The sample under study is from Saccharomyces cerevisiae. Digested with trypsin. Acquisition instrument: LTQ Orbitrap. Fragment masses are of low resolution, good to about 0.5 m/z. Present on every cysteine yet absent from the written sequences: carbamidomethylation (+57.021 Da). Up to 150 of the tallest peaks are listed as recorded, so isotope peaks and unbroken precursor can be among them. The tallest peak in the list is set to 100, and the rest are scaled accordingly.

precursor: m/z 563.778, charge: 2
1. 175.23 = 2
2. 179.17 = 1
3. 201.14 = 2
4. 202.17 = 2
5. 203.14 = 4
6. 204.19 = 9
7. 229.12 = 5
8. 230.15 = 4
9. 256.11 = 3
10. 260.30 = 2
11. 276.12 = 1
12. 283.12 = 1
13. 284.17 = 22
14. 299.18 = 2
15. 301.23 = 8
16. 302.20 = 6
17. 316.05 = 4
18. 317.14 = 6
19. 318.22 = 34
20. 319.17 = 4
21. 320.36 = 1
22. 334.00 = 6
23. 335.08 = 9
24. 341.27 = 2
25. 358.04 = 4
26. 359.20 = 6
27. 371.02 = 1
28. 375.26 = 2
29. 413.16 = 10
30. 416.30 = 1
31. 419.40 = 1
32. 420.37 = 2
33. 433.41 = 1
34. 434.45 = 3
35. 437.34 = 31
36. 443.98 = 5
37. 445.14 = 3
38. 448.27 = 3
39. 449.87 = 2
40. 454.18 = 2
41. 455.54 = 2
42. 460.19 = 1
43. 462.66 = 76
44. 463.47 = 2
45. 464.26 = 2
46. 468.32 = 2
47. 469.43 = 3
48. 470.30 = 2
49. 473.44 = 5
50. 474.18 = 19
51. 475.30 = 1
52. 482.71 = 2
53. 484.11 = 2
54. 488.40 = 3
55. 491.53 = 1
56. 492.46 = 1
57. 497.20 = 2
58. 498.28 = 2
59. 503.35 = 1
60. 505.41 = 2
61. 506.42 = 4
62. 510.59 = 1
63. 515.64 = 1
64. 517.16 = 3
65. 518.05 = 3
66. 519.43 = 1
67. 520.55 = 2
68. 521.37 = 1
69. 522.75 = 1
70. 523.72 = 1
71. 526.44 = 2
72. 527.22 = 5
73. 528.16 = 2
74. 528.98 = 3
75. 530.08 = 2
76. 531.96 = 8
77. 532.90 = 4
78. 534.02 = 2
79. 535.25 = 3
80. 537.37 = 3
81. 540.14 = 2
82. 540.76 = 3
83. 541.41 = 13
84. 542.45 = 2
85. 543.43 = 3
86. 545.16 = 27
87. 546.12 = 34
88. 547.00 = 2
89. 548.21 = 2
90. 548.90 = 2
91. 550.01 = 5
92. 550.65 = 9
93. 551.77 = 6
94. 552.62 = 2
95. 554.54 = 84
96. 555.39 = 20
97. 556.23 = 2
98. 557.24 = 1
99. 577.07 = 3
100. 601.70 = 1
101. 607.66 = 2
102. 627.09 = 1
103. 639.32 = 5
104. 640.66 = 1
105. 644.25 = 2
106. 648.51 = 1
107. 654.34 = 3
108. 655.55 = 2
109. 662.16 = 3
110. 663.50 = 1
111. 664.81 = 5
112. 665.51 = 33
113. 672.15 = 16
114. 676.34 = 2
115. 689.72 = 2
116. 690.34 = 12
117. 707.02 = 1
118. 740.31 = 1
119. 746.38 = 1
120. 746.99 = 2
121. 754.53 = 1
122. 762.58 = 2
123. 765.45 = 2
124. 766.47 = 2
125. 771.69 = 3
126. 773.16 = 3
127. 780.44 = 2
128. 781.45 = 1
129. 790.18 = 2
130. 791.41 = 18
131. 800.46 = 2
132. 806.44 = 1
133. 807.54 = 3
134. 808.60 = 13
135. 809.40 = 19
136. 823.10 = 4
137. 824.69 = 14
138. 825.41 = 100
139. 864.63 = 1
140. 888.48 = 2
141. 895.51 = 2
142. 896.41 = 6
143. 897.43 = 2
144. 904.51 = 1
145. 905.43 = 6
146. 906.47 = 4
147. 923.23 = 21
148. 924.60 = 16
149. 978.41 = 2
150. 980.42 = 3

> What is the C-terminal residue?
Lysine (K).

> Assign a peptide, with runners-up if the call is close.
1. DSVCDILNGK[+6.0201] [0.99]

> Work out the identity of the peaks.
| m/z | ion |
|---|---|
| 203.14 | b2 |
| 284.17 | b3-H2O |
| 420.37 | y4-NH3 |
| 437.34 | y4 |
| 462.66 | y8++ |
| 550.65 | y5 |
| 554.54 | parent-H2O++ |
| 665.51 | y6 |
| 690.34 | b6 |
| 807.54 | y7-H2O |
| 825.41 | y7 |
| 924.60 | y8 |

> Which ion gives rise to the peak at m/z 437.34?
m/z 437.34 represents y4, namely the last 4 residues (LNGK), charge 1+.